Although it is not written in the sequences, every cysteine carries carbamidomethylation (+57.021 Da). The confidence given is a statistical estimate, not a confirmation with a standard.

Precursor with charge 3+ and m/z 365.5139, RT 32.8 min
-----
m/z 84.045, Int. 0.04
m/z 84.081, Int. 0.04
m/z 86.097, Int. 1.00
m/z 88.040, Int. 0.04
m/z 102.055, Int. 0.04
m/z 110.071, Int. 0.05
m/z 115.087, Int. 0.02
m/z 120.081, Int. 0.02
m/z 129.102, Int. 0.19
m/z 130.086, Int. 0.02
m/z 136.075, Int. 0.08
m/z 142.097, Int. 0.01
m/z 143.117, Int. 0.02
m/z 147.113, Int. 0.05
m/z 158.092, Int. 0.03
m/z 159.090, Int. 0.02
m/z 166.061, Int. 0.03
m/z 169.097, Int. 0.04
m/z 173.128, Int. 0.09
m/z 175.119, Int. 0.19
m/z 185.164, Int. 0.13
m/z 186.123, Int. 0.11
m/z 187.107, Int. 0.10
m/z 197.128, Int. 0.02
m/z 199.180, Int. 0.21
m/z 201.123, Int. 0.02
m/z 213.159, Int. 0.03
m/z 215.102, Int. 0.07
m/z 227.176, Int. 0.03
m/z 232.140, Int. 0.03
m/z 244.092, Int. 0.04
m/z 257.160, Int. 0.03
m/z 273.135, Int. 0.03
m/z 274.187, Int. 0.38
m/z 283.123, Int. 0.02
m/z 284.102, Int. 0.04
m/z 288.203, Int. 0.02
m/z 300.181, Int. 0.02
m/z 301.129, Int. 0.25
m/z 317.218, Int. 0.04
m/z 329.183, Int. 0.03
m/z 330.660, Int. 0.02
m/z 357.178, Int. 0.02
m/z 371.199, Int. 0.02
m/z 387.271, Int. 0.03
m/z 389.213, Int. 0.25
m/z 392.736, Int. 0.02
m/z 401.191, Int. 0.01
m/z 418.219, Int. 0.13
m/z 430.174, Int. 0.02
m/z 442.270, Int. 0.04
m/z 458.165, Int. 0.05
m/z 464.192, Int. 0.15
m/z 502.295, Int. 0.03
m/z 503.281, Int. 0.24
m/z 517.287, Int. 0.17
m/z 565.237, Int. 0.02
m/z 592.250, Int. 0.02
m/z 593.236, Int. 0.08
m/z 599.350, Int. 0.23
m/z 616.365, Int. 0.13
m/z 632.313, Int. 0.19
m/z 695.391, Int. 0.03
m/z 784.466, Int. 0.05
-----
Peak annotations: Imm-L/I 86.097 | y2 274.187 | b2 301.129 | y3 389.213 | y1 175.119 | b3 464.192 | int(DV-28) 187.107 | b4 593.236 | Imm-Y 136.075 | int(DV) 215.102 | Imm-H 110.071 | Imm-E-18 84.045 | Imm-D 88.040 | Imm-E 102.055 | y1-17 158.092 | a2 273.135 | y4 502.295 | y2-17 257.160 | a4 565.237 | y3-18 371.199 | int(HYE) 430.174
Top hit: YHYEIDVR [near certain]
Modifications: none | Calculated mass: 1093.5193 Da | Intensity explained: 52% | Cleavages seen: 6 of 7 | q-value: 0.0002 | Protein: Protein translocase subunit SecA (secA, A0A9R0UD92) | Position in protein: 267-274 | Species: Amycolatopsis mediterranei | Precursor neutral mass: 1093.520 Da

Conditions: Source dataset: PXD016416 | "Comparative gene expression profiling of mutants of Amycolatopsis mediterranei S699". organism=Amycolatopsis mediterranei S699. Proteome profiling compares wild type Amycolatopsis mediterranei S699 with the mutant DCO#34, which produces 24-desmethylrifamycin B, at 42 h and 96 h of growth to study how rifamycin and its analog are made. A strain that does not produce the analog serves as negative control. Proteolytic enzyme: trypsin. Mass spectrometer: Q Exactive.